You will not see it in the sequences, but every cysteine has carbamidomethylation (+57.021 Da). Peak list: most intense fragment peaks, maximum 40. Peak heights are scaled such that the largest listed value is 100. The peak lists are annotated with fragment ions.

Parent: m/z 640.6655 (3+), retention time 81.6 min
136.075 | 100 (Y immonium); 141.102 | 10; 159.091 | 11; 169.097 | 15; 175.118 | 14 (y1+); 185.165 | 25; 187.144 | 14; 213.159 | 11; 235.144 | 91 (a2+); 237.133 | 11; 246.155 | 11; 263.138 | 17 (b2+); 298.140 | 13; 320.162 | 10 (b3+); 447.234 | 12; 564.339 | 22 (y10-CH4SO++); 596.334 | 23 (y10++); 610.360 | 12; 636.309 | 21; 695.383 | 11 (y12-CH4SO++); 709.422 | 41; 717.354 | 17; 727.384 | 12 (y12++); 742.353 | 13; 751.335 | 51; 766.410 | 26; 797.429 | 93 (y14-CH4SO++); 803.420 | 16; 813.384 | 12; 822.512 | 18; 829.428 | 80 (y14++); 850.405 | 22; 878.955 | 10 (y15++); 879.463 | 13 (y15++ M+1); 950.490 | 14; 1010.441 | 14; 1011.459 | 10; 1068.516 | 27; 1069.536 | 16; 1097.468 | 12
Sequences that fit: {"YVGFFDFGSRPVIM(ox)LR": 0.90}
Chemical formula: C91H134N22O22S | Mass error: -0.9 ppm | Share of listed intensity explained: 51% | Backbone bonds with an ion: 6 of 15 | Protein match: Cytochrome P450 (100117544, A0A7M6UP79) | Position in protein: 70-85 | Protein's organism: Nasonia vitripennis | Neutral mass: 1918.975 Da | Order not fixed by the main ion series: F5-D6, F7-L15
Probably mixed in: KGPVDLVLSCVDNFEAR (3+), giving 246.16: y2+, 636.31: y5+, 709.42: b7+, 751.34: y6+, 850.41: y7+, 1097.47: y9+

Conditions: The sample was taken from Nasonia vitripennis. The proteins had been digested by trypsin. The mass spectrometer was Q Exactive HF.